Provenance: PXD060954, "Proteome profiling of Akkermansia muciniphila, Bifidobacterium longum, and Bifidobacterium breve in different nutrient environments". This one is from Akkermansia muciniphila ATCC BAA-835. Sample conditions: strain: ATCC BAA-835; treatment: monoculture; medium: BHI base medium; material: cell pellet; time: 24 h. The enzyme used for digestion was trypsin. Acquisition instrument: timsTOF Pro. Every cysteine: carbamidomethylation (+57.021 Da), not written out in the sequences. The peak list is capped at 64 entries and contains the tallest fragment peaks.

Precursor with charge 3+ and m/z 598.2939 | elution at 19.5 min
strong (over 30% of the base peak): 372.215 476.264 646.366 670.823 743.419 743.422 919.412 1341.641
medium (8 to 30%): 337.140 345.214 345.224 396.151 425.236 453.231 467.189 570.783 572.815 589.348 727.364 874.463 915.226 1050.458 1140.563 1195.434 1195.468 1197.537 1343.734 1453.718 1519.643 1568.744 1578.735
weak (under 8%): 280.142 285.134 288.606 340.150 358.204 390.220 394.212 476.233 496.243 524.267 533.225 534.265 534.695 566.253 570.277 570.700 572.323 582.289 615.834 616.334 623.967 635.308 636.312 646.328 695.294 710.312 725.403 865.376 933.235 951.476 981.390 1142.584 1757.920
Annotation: 345.224: y3 +AVR, 476.264: y4 +M, 589.348: y5 +L, 646.366: y6 +G, 743.422: y7 +P, 372.215: y7++, 874.463: y8 +M, 1140.563: y10 +HE, 570.783: y10++, 635.308: y11++ +E, 670.823: y12++ +A, 1453.718: y13 +I, 727.364: y13++, 1568.744: y14 +D, 340.150: b3 +(-18.01)-ELD, 453.231: b4 +I, 524.267: b5 +A, 919.412: b8 +EHE, 1050.458: b9 +M, 572.323: y5-NH3, 425.236: a4, 396.151: internal-EHE, 467.189: internal-AEHE
Candidates:
- (-18.01)-ELDIAEHEMPGLMAVR, probability 0.70
Observed mass: 1791.860 Da